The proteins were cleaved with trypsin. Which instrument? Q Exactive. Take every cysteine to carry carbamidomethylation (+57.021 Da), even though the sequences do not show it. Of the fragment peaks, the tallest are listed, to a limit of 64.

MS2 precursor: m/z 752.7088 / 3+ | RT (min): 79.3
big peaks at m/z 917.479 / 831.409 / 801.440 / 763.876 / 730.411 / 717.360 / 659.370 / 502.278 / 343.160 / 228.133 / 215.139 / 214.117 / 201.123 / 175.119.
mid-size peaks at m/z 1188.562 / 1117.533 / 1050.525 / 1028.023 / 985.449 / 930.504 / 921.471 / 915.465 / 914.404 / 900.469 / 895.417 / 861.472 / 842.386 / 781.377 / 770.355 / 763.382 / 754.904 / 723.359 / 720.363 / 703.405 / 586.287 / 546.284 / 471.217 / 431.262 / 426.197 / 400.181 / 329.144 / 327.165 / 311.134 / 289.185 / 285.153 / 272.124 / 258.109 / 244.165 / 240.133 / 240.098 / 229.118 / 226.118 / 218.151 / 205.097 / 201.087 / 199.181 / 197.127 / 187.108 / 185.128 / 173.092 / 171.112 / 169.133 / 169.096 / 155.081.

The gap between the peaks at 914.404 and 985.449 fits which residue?
The difference is 71.045, which corresponds to alanine (A), residue mass 71.037.

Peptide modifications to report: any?
No modification to report.

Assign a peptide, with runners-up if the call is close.
AAAETAAAEQAAAAEQAAIDAAAAK
Match confidence: secure

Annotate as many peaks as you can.
y2 (218.151), y3 (289.185), y5 (431.262), y6 (546.284), y7 (659.370), y8 (730.411), y9 (801.440), b3 (214.117), b4 (343.160), b7 (586.287), b10 (914.404), b11 (985.449), y2-NH3 (201.123), b5-H2O (426.197), int DAA (258.109), int AAE (272.124), int AAAA (285.153), int AEQ-H2O (311.134), int AEQ (329.144), int AAEQ (400.181)

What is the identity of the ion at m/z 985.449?
The m/z 985.449 peak is b11, meaning the first 11 residues (AAAETAAAEQA), charge 1+.

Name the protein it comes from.
Uncharacterized protein (PANT1444_LOCUS18984, A0A7S0NDP3), residues 73 to 97.